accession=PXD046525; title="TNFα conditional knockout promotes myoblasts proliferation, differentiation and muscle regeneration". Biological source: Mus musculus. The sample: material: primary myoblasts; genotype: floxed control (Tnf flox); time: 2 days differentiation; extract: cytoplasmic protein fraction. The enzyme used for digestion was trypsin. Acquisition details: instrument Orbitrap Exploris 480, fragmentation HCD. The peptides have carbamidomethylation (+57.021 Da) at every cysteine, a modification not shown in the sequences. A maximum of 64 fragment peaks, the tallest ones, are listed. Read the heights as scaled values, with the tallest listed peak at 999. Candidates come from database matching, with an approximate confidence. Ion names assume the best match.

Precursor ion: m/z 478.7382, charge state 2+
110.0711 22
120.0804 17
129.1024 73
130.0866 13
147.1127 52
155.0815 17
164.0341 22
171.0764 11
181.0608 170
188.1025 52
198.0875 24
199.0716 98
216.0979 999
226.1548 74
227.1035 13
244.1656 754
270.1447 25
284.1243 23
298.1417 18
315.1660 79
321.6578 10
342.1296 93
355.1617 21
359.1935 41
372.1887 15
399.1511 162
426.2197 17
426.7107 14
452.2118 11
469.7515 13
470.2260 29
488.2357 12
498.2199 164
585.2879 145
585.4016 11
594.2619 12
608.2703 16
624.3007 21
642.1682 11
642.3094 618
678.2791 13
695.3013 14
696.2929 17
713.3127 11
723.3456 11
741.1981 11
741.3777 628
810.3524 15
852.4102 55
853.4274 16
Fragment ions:
mz,ion
147.1127,y1
244.1656,y2
359.1935,y3
488.2357,y4
585.2879,y5
642.3094,y6
321.6578,y6^2
741.3777,y7
216.0979,b2
315.1660,b3
372.1887,b4
713.3127,b7
129.1024,y1-18
130.0866,y1-17
226.1548,y2-18
624.3007,y6-18
852.4102,y8-17
426.2197,y8-18^2
426.7107,y8-17^2
198.0875,b2-18
199.0716,b2-17
298.1417,b3-17
355.1617,b4-17
452.2118,b5-17
695.3013,b7-18
188.1025,a2
470.2260,p-17^2
155.0815,internal GP
227.1035,internal PE
284.1243,internal GPE
342.1296,internal PED
399.1511,internal GPED
Best hit: SQVGPEDPK
Match probability: 0.99
Mods: none
Calculated mass: 955.4611 Da
Error: +0.8 ppm
Intensity explained: 88%
Bonds covered: 7 of 8
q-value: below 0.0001
From protein: Opioid growth factor receptor (Ogfr, Q99PG2)
Protein's organism: Mus musculus
Neutral mass: 955.462 Da